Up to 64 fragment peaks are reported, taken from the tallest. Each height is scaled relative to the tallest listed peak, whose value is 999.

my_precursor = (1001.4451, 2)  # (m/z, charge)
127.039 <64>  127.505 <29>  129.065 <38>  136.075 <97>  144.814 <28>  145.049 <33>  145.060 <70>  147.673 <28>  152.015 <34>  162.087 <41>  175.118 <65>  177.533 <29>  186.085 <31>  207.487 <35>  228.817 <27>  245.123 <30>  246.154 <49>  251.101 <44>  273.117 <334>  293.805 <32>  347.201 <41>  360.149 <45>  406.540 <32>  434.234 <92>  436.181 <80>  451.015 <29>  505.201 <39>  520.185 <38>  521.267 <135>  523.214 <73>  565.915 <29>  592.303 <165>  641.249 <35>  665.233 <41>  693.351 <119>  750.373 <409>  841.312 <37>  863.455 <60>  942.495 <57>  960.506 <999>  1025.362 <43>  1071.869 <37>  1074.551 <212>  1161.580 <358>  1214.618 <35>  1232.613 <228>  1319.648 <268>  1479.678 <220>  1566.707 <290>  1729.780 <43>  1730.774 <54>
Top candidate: SGQYSC(+57.02)SASNPLGTASSTAR
Match confidence: near certain
Modifications: carbamidomethylation on C6; Formula: C79H128N26O33S; Precursor error: -5.1 ppm; Share of listed intensity explained: 89%; Protein: Titin (Ttn, A2ASS6); Residues: 7130-7149; Species: Mus musculus; Measured neutral mass: 2000.876 Da
Labelled peaks: 960.506 (y10) | 750.373 (y8) | 1161.580 (y12) | 273.117 (b3) | 1566.707 (y16) | 1319.648 (y14) | 1232.613 (y13) | 1479.678 (y15) | 1074.551 (y11) | 592.303 (y6) | 521.267 (y5) | 693.351 (y7) | 136.075 (immonium Y) | 434.234 (y4) | 436.181 (b4) | 523.214 (b5) | 145.060 (b2) | 175.118 (y1) | 863.455 (y9) | 942.495 (y10-H2O) | 1730.774 (y17 iso1) | 246.154 (y2) | 360.149 (SASN internal) | 251.101 (YS internal) | 1729.780 (y17) | 1025.362 (b10-NH3) | 347.201 (y3) | 665.233 (b6-H2O) | 505.201 (b5-H2O) | 841.312 (b8) | 1214.618 (y13-H2O) | 186.085 (GQ internal) | 245.123 (a3)

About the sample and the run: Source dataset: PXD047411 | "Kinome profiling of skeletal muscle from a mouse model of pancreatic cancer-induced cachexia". Organism: Mus musculus. Conditions of this sample: strain: C57BL/6J; material: quadriceps muscle; extract: multiplexed kinase inhibitor bead enrichment. Digestion: trypsin. The instrument was Q Exactive HF, and the fragmentation method was HCD.